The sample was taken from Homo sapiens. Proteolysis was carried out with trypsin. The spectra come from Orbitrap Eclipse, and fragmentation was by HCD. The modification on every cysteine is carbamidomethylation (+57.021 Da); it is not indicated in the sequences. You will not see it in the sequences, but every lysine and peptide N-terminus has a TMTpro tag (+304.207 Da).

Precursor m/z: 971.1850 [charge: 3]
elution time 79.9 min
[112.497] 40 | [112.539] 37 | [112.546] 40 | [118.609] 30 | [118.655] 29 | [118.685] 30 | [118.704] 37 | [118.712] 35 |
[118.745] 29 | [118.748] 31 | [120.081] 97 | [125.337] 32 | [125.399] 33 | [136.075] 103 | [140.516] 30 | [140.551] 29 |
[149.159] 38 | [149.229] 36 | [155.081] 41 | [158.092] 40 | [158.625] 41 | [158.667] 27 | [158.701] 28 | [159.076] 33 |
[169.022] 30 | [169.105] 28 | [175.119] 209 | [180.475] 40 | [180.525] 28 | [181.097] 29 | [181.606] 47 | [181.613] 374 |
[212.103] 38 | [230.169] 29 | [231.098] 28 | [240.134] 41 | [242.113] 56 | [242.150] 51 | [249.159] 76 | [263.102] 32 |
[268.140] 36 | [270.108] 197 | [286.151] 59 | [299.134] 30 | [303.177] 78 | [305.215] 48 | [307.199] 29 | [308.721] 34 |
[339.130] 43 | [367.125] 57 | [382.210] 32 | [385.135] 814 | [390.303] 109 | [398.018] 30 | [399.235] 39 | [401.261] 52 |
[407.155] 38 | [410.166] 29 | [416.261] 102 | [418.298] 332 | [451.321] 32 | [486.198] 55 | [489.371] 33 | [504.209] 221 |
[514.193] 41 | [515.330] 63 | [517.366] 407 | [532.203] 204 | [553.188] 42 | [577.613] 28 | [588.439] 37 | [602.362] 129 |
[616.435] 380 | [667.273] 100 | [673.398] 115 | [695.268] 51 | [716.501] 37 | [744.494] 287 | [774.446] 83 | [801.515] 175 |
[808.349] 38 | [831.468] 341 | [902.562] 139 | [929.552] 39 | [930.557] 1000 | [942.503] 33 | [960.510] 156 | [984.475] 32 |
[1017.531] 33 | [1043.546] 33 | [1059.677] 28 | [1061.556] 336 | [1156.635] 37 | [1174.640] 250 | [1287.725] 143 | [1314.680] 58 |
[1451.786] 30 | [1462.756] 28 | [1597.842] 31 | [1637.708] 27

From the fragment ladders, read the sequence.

The precursor appears at m/z 971.1850 with charge 3+; its neutral mass is 2910.533 Da.

With water plus a proton (19.018) as the starting point, the y ladder from the C-terminus reads:
y1 175.119: +156.101 = R
y2 303.177: +128.058 = Q
y3 416.261: +113.084 = L/I
y4 515.330: +99.069 = V
y5 602.362: +87.032 = S
y6 673.398: +71.036 = A
y7 774.446: +101.048 = T
y8 831.468: +57.022 = G
y9 960.510: +129.042 = E
y10 1061.556: +101.046 = T
y11 1174.640: +113.084 = L/I
y12 1287.725: +113.085 = L/I
From the final y ion to the full peptide (MH+): 1623.82 = an unresolved gap

Stepping through the b ions from the N-terminus, beginning from a proton (1.007):
b1 418.298: +417.291 = L/I with the terminal +304.21
b2 517.366: +99.068 = V
b3 616.435: +99.069 = V
b4 744.494: +128.059 = Q
b5 801.515: +57.021 = G
b6 930.557: +129.042 = E
b ion 1314.680: +384.123 = an unresolved gap

b 1314.680 plus y 1287.725 differs from the neutral mass plus two protons by 310.14 = a gap consistent with F + Y

Result: LVVQGE[384.123 Da][310.14 Da]LLTEGTASVLQR, incomplete where a mass is shown. Each L may be isoleucine.

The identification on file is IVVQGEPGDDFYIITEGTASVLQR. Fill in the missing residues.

PGDD accounts for the 384.123 gap (calc. 384.128).
FY accounts for the 310.14 gap (calc. 310.132).
Whole peptide: calculated 2910.530 Da, measured 2910.533.

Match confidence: 99%
Peak annotations:
  120.081 F immonium
  136.075 Y immonium
  155.081 internal PG
  158.092 y_1-NH3
  159.076 internal GT
  175.119 y_1
  231.098 internal TE
  242.150 internal LQ
  263.102 internal DF
  270.108 internal PGD
  286.151 y_2-NH3
  303.177 y_2
  305.215 intact tag
  385.135 internal PGDD
  390.303 a_1
  399.235 y_3-NH3
  416.261 y_3
  418.298 b_1
  489.371 a_2
  515.330 y_4
  517.366 b_2
  532.203 internal PGDDF
  588.439 a_3
  602.362 y_5
  616.435 b_3
  673.398 y_6
  695.268 internal PGDDFY
  716.501 a_4
  744.494 b_4
  774.446 y_7
  801.515 b_5
  831.468 y_8
  902.562 a_6
  930.557 b_6
  942.503 y_9-H2O
  960.510 y_9
  1043.546 y_10-H2O
  1061.556 y_10
  1156.635 y_11-H2O
  1174.640 y_11
  1287.725 y_12
  1314.680 b_10